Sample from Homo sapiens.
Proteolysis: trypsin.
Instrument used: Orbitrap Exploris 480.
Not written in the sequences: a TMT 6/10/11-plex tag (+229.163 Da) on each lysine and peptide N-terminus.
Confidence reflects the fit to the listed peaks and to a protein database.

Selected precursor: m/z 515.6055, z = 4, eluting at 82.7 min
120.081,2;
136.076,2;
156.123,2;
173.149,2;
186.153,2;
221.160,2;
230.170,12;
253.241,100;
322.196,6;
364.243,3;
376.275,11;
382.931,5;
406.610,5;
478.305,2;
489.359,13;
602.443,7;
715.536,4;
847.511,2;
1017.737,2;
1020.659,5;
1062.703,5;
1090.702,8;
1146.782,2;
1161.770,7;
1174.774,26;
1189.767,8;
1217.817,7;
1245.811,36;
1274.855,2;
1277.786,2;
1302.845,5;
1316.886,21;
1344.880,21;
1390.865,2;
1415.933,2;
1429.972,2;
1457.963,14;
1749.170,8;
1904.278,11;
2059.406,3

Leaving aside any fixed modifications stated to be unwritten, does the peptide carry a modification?
No, nothing to report.

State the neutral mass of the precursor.
In daltons, 2058.393, from (m/z − 1.00728) × 4.

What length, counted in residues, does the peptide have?
The peptide has 10 residues.

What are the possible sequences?
1. KTKEAVLLLK	very high, 99%

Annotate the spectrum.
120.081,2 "?";
136.076,2 "?";
156.123,2 "?";
173.149,2 "?";
186.153,2 "?";
221.160,2 "?";
230.170,12 "whole tag";
253.241,100 "?";
322.196,6 "?";
364.243,3 "?";
376.275,11 "y1";
382.931,5 "?";
406.610,5 "?";
478.305,2 "?";
489.359,13 "y2";
602.443,7 "y3";
715.536,4 "?";
847.511,2 "?";
1017.737,2 "a3";
1020.659,5 "?";
1062.703,5 "?";
1090.702,8 "?";
1146.782,2 "a4";
1161.770,7 "?";
1174.774,26 "b4";
1189.767,8 "?";
1217.817,7 "a5";
1245.811,36 "b5";
1274.855,2 "?";
1277.786,2 "?";
1302.845,5 "?";
1316.886,21 "a6";
1344.880,21 "b6";
1390.865,2 "?";
1415.933,2 "?";
1429.972,2 "a7";
1457.963,14 "b7";
1749.170,8 "?";
1904.278,11 "?";
2059.406,3 "parent"

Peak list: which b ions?
b4, b5, b6 and b7.